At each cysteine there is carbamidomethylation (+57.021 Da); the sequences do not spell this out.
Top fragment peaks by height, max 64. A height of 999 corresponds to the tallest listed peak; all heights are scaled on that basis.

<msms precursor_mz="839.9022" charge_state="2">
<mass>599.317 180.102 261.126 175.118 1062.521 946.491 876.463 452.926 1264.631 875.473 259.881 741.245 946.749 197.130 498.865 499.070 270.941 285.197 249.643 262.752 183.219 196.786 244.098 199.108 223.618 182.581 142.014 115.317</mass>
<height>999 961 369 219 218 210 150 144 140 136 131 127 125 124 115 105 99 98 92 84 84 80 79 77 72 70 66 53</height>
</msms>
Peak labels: y_1 (175.118); b_2-CH4SO (197.130); b_2 (261.126); y_5 (599.317); y_7 (875.473); y_8 (946.491)
Best match: LM[Oxidation]EEVDAYIPTPER, strong
Elemental formula: C73H115N17O26S; Calculated monoisotopic mass: 1677.7920 Da; Error: -1.3 ppm; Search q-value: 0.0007; Protein match: Elongation factor Tu (tuf, P33171); Protein's organism: Synechococcus elongatus; Neutral mass: 1677.790 Da; Residues whose order the peaks leave open: L1-M2, E3-D6, Y8-I9, P10-E13

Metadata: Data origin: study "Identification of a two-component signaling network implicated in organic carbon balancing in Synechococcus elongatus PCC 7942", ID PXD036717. Material from Synechococcus elongatus PCC 7942 = FACHB-805 was analysed. The study looks for two-component signaling proteins in Synechococcus elongatus PCC 7942 that may sense sugar or energy status, using a strain engineered to export sucrose (CscB-SPS). Proximity labeling with APEX2 fused to RpaA, CikB, ManS or NblS mapped the protein interactors of each factor against the parent strain without the fusion. The runs here are combined search outputs for each bait-versus-control comparison. Experimental condition: strain: PCC 7942; material: cells; genotype: sucrose export strain (CscB-SPS); extract: streptavidin-enriched biotinylated proteins; comparison: CikB-APEX2 bait versus parent strain without fusion. For digestion, trypsin was used. The data come from Q Exactive. Charge deconvolution was applied to those fragments whose charge was readable.